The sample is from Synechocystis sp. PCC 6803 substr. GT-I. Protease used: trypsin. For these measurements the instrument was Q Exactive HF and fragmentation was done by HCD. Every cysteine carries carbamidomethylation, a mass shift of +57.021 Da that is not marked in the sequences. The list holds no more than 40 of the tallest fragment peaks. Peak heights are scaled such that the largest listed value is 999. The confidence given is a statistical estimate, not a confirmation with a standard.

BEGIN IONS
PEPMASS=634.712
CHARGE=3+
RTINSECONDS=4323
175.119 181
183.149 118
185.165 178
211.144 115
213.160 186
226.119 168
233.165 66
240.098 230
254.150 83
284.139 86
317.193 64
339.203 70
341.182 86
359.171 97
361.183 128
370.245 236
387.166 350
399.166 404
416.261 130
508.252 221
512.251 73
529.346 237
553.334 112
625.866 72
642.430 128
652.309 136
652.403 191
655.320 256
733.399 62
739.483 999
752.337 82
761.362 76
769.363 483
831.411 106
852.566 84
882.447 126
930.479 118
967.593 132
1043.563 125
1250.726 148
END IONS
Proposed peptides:
- IVVSPGVPWDIPLLVAAR 99%
Modified residues: none
Chemical formula: C91H148N22O22
Monoisotopic mass: 1901.1139 Da
Matched intensity: 60%
Backbone bonds with an ion: 11 of 17
From protein: UDP-N-acetylmuramoylalanine--D-glutamate ligase (murD, P73668)
Location: 69-86
Observed mass: 1901.114 Da
Stretches of unproven order: I1-V2, V3-G6, P8-W9
Annotated peaks:
739.483: y7
399.166: PWD internal
529.346: y5
370.245: y7 2+
652.403: b7
213.160: b2
175.119: y1
185.165: a2
1250.726: y11
652.309: PGVPWD internal
967.593: y9
416.261: y4
642.430: y6
183.149: IP-CO internal
211.144: IP internal
553.334: b6
341.182: VSPG internal
284.139: PW internal
852.566: y8
254.150: PGV internal
512.251: PWDI internal
625.866: y11 2+
317.193: y3